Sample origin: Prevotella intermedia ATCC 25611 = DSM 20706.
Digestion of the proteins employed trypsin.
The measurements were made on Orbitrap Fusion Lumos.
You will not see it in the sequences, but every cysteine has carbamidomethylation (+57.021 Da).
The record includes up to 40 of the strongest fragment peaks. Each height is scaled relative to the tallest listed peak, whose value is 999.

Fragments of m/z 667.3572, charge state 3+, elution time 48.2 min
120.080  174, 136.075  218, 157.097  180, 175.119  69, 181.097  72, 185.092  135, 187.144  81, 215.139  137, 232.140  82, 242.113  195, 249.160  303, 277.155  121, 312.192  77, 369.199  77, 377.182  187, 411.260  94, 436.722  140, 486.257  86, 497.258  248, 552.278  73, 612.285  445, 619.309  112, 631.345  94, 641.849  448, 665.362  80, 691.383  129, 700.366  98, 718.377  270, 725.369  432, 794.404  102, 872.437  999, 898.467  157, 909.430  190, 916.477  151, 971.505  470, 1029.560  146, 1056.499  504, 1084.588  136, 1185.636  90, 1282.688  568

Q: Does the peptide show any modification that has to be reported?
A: No, none to report.

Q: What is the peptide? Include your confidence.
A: {"SPGYTIVPTLVFIDQHGR": 0.99}

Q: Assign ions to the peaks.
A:
- imm F, 120.080
- imm Y, 136.075
- a2, 157.097
- y1, 175.119
- b2, 185.092
- internal-TI-28, 187.144
- internal-TI, 215.139
- y2, 232.140
- b3, 242.113
- internal-PTL, 312.192
- y3, 369.199
- internal-TIVP, 411.260
- y7^2, 436.722
- y8^2, 486.257
- y4, 497.258
- y5, 612.285
- b6, 619.309
- internal-PGYTIV, 631.345
- y11^2, 641.849
- y12^2, 691.383
- b7-18, 700.366
- b7, 718.377
- y6, 725.369
- y7, 872.437
- b9-18, 898.467
- b9, 916.477
- y8, 971.505
- b10, 1029.560
- y9, 1084.588
- y10, 1185.636
- y11, 1282.688
Apparently also in the isolation window: LYFDELTFER [z=2] - b2 277.155, y4 552.278, y5 665.362, y6 794.404, y7 909.430, y8 1056.499